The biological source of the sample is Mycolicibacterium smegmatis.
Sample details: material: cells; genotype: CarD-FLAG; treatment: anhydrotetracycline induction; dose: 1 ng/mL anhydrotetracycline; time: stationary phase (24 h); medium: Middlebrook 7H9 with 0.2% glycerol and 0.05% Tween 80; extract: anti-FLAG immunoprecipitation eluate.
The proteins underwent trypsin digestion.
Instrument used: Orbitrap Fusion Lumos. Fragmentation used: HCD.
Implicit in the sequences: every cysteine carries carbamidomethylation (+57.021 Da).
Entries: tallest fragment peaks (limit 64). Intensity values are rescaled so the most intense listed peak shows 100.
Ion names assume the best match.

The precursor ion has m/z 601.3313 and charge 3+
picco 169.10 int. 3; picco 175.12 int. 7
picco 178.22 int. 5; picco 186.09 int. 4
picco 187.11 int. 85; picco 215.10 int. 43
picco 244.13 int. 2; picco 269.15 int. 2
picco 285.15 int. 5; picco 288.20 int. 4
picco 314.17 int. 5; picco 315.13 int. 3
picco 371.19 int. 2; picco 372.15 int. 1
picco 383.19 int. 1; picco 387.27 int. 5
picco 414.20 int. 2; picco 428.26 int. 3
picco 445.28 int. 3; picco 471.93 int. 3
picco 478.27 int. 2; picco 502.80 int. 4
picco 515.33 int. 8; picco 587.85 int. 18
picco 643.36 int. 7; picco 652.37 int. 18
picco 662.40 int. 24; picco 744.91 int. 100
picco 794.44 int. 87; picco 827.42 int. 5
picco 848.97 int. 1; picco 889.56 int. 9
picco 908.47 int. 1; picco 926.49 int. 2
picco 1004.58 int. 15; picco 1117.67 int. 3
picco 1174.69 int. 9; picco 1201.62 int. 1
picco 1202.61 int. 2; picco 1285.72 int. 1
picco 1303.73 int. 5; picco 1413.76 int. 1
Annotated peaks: 744.91 is y13^2 | 794.44 is y14^2 | 187.11 is a2 | 215.10 is b2 | 662.40 is y5 | 652.37 is y11^2 | 587.85 is y10^2 | 1004.58 is y8 | 889.56 is y7 | 1174.69 is y10 | 515.33 is y4 | 643.36 is y11-18^2 | 175.12 is y1 | 387.27 is y3 | 1303.73 is y11 | 285.15 is internal-VGQ | 314.17 is b3 | 288.20 is y2 | 186.09 is internal-GQ | 502.80 is y8^2 | 1117.67 is y9 | 445.28 is y7^2 | 315.13 is internal-GQE | 244.13 is internal-DK | 414.20 is internal-VGQE | 371.19 is b4 | 372.15 is internal-GQEG | 1285.72 is y11-18
Rank 1: DVVGQEGLDKVFQVLR (0.99)
Modifications: none | Calculated mass: 1800.9734 Da | Precursor mass error: -0.7 ppm | From protein: RNA polymerase-binding transcription factor CarD (carD, A0R561) | Residues: 60-75